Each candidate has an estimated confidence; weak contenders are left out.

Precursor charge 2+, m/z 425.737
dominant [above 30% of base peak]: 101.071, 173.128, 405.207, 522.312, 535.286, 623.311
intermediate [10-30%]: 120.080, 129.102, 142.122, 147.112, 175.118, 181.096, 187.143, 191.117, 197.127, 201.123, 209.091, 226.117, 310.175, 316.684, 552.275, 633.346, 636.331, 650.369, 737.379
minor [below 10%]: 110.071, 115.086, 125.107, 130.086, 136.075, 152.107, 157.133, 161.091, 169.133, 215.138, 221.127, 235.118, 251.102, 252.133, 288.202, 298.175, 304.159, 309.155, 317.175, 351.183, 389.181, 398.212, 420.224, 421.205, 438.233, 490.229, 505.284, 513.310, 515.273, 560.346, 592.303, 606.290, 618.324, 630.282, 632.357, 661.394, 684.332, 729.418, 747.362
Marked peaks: 147.11 is y1 +K, 310.18 is y2 +Y, 438.23 is y3 +Q, 535.29 is y4 +P, 636.33 is y5 +T, 737.38 is y6 +T, 215.14 is b2 +LT, 129.10 is y1-18, 130.09 is y1-17, 420.22 is y3-18, 421.21 is y3-17, 618.32 is y5-18, 197.13 is b2-18, 298.18 is b3-18, 187.14 is a2, 389.18 is int. PQY, 490.23 is int. TPQY, 101.07 is imm Q, 136.08 is imm Y
Best hit: LTTPQYK
Estimated probability: 99%
Alternatives: none found
Modifications: none; Formula: C39H63N9O12; Calculated monoisotopic mass: 849.4596 Da; Bonds covered: 6 of 6; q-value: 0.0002; Organism: Vibrio cholerae; Residues the ladder does not order: none

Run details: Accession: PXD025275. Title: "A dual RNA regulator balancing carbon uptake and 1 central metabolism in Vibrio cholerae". In terms of species, the sample is from Vibrio cholerae O1 biovar El Tor str. N16961. Co-immunoprecipitation proteomics to identify proteins binding the small protein VcdP in Vibrio cholerae. Wild-type cells carrying an empty vector control or a SPA-tagged VcdP over-expression plasmid were pulled down with anti-FLAG antibody, in three replicates each. Sample details: material: cell lysate immunoprecipitate; genotype: wild type with SPA-tagged vcdP over-expression plasmid; treatment: anti-FLAG pull-down; medium: LB; time: mid-log phase. Digestion was done with trypsin. Which instrument and fragmentation? Q Exactive Plus and HCD.